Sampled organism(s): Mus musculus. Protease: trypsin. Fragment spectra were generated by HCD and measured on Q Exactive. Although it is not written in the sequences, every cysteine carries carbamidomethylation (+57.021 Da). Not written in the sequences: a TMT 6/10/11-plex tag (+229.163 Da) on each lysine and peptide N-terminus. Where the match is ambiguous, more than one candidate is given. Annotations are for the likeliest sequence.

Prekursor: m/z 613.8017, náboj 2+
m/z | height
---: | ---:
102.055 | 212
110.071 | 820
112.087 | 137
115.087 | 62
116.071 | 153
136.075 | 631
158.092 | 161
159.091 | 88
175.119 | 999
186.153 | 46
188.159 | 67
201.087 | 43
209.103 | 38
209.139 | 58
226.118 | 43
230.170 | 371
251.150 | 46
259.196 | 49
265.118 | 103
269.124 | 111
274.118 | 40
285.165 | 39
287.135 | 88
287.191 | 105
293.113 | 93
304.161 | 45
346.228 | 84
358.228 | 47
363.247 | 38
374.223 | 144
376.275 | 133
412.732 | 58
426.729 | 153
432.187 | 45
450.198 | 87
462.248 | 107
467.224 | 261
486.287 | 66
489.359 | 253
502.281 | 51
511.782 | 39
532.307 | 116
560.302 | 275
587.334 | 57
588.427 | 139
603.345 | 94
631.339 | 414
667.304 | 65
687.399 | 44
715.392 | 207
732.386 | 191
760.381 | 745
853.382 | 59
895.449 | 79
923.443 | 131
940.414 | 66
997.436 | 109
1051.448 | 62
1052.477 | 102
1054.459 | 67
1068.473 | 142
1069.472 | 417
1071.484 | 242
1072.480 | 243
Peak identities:
  175.119 y1 +R
  304.161 y2 +E
  467.224 y3 +Y
  667.304 y5 +AE
  853.382 y6 +W
  940.414 y7 +S
  287.191 b1 +G
  374.223 b2 +S
  560.302 b3 +W
  631.339 b4 +A
  760.381 b5 +E
  923.443 b6 +Y
  1052.477 b7 +E
  158.092 y1-17
  287.135 y2-17
  450.198 y3-17
  259.196 a1
  346.228 a2
  532.307 a3
  603.345 a4
  732.386 a5
  895.449 a6
  201.087 int. AE
  265.118 int. EY-28
  274.118 int. SW
  293.113 int. EY
  102.055 imm E
  112.087 imm R-17
  136.075 imm Y
  159.091 imm W
  230.170 intact tag
Best match: GSWAEYER
Estimated probability: 0.99
Molecular formula: C52[13C]4H80N13[15N]O17
Calculated monoisotopic mass: 1225.5930 Da
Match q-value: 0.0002
Observed mass: 1225.589 Da